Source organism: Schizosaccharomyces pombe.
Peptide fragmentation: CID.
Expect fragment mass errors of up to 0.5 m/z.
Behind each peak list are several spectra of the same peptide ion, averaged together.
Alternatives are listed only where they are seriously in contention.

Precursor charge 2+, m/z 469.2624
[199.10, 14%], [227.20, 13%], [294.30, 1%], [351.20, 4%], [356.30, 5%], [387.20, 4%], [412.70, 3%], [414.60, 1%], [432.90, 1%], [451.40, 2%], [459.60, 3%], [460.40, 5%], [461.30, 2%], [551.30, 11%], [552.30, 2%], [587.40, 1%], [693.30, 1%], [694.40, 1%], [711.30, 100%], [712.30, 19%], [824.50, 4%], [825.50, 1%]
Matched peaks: {"351.20": "y3", "551.30": "y5", "711.30": "y6", "356.30": "y6++", "824.50": "y7", "412.70": "y7++", "227.20": "b2", "387.20": "b3", "587.40": "b5", "693.30": "y6-H2O", "199.10": "a2", "460.40": "p-H2O++", "552.30": "y5 isotope", "712.30": "y6 isotope", "825.50": "y7 isotope"}
Peptide matches:
1. LLC(cam)SIGFK (confidence 99%)
Modifications: carbamidomethylation on C3
Formula: C43H72N10O11S
Calculated monoisotopic mass: 936.5103 Da
Explained intensity: 94%
Backbone bonds with an ion: 4 of 7
Source protein: 2-isopropylmalate synthase (leu3, O59736)
Residues: 74-81
Organism: Schizosaccharomyces pombe
Order not fixed by the main ion series: S4-I5, G6-K8